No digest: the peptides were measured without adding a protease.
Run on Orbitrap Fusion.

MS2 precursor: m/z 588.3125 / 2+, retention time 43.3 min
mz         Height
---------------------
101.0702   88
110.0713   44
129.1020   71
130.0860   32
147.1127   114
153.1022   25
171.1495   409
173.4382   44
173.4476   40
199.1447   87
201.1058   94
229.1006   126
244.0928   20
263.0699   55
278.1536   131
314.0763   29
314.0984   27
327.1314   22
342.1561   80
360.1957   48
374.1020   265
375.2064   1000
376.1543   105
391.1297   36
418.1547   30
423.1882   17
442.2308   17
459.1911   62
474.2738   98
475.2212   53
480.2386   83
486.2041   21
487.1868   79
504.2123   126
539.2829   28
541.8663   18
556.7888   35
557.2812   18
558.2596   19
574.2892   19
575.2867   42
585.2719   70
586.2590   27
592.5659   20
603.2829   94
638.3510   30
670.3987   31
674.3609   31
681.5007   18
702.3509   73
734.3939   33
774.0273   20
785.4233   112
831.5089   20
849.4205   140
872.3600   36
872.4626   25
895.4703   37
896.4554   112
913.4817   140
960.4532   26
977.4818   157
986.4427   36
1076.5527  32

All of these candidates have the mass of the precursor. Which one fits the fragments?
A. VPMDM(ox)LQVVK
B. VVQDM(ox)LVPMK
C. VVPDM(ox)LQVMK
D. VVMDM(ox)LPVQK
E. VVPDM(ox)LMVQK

The answer is B. For the b and y ions, the match counts are 2 for A, 11 for B, 6 for C, 4 for D and 5 for E.

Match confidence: very strong, 99%
Fragment matches: {"147.1127": "y1", "278.1536": "y2", "375.2064": "y3", "474.2738": "y4", "734.3939": "y6", "849.4205": "y7", "977.4818": "y8", "1076.5527": "y9", "199.1447": "b2", "442.2308": "b4", "702.3509": "b6", "129.1020": "y1-H2O", "130.0860": "y1-NH3", "670.3987": "y6-CH4SO", "785.4233": "y7-CH4SO", "913.4817": "y8-CH4SO", "960.4532": "y8-NH3", "480.2386": "y8-H2O++", "638.3510": "b6-CH4SO", "171.1495": "a2", "201.1058": "int. PM-CO", "229.1006": "int. PM", "244.0928": "int. QD", "263.0699": "int. DM(ox)", "360.1957": "int. M(ox)LV", "376.1543": "int. DM(ox)L", "391.1297": "int. QDM(ox)", "475.2212": "int. DM(ox)LV", "504.2123": "int. QDM(ox)L", "101.0702": "immonium Q"}